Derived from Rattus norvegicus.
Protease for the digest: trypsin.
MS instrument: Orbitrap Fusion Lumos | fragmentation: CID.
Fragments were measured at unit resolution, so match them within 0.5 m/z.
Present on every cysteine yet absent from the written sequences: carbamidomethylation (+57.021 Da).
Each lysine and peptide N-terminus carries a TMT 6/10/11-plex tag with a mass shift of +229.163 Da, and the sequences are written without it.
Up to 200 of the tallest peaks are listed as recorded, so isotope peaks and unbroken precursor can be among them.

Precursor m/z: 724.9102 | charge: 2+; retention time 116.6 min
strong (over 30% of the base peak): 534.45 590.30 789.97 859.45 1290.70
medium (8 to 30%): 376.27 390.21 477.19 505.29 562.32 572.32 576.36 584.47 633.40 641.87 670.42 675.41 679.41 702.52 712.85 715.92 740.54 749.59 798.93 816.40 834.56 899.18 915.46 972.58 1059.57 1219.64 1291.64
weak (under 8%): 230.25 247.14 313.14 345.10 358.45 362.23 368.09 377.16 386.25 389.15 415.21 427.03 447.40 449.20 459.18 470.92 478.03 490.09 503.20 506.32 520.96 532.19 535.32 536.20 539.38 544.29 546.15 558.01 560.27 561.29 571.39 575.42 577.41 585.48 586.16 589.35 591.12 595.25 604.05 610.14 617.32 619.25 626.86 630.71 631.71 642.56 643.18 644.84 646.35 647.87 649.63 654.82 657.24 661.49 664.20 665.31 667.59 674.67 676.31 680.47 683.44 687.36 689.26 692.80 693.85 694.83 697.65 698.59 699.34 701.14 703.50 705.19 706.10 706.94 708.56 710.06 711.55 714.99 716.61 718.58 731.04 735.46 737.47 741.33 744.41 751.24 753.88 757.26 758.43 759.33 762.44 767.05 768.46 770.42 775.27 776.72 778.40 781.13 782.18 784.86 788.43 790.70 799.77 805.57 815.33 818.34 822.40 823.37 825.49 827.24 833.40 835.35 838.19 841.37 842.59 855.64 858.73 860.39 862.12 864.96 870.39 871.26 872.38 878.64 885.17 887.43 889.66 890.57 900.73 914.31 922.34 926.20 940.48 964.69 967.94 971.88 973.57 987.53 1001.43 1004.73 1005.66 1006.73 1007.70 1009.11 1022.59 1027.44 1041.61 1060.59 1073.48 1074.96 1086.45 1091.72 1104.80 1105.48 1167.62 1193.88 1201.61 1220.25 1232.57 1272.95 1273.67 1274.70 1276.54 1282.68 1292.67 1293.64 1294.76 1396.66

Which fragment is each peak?
| m/z | ion |
|---|---|
| 376.27 | y1 |
| 534.45 | y3 |
| 633.40 | y4 |
| 762.44 | y5 |
| 859.45 | y6 |
| 972.58 | y7 |
| 1059.57 | y8 |
| 390.21 | b1 |
| 477.19 | b2 |
| 590.30 | b3 |
| 687.36 | b4 |
| 816.40 | b5 |
| 915.46 | b6 |
| 1073.48 | b8 |
| 744.41 | y5-H2O |
| 459.18 | b2-H2O |
| 572.32 | b3-H2O |
| 362.23 | a1 |
| 449.20 | a2 |
| 562.32 | a3 |
| 788.43 | a5 |
| 887.43 | a6 |
| 715.92 | precursor-H2O²⁺ |
| 377.16 | y1 13C |
| 478.03 | b2 13C |
| 535.32 | y3 13C |
| 591.12 | b3 13C |
| 860.39 | y6 13C |
| 973.57 | y7 13C |
| 1060.59 | y8 13C |

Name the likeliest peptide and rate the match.
  CSLPEVGTK (prob. 0.99)

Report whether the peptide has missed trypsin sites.
No missed cleavages.

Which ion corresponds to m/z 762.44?
What appears at m/z 762.44 is y5, namely the last 5 residues (EVGTK), charge 1+.